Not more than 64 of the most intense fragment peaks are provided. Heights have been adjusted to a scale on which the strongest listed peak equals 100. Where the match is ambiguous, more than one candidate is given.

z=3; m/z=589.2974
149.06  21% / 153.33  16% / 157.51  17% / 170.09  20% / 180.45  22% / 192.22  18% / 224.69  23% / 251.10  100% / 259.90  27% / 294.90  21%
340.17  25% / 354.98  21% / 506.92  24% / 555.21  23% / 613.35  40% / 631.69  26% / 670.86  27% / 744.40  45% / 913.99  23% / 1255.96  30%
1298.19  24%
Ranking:
1. DYFDYLDIFKATVR - weak, 60%
Ion assignments: 251.10 [a2], 613.35 [y10++], 670.86 [y11++], 744.40 [y12++]

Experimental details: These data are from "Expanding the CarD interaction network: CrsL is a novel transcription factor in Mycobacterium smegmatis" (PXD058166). Source organism: Mycolicibacterium smegmatis. Recorded for this sample: material: cells; genotype: CarD-FLAG; treatment: anhydrotetracycline induction; dose: 1 ng/mL anhydrotetracycline; time: stationary phase (24 h); medium: Middlebrook 7H9 with 0.2% glycerol and 0.05% Tween 80; extract: anti-FLAG immunoprecipitation eluate. Proteins were digested with trypsin. The peptide ions were fragmented by HCD; the mass spectrometer was Orbitrap Fusion Lumos.